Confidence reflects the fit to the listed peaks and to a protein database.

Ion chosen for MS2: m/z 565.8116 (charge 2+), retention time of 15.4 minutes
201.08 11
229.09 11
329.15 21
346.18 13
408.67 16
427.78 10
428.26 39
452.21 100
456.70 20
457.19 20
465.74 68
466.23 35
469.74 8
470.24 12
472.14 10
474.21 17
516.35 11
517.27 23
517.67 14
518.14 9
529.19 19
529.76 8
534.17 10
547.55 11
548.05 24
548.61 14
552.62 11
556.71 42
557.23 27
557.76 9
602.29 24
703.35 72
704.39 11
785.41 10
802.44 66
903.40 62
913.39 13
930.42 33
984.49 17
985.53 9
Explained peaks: 346.18 [y3+]; 474.21 [y4+]; 602.29 [y5+]; 703.35 [y6+]; 802.44 [y7+]; 930.42 [y8+]; 465.74 [y8++]; 201.08 [b2+]; 329.15 [b3+]; 428.26 [b4+]; 529.19 [b5+]; 785.41 [b7+]; 913.39 [b8+]; 984.49 [b9+]; 457.19 [y4-NH3+]; 556.71 [parent-H2O++]; 704.39 [y6+ isotope]; 985.53 [b9+ isotope]
Proposed sequence: SLQVTQQQAK - 99%
Modified residues: none
Explained intensity: 53%
Species: Mus musculus
Neutral mass: 1129.609 Da
Peptide ends: one end was not made by the enzyme
Order not fixed by the main ion series: S1-L2

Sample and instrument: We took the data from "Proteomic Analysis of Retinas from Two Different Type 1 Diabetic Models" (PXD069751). The sample derives from Mus musculus. Conditions of this sample: material: retina. Digestion of the proteins employed trypsin. How were the spectra acquired? On Orbitrap Eclipse, using CID. Fragment masses are of low resolution, good to about 0.5 m/z.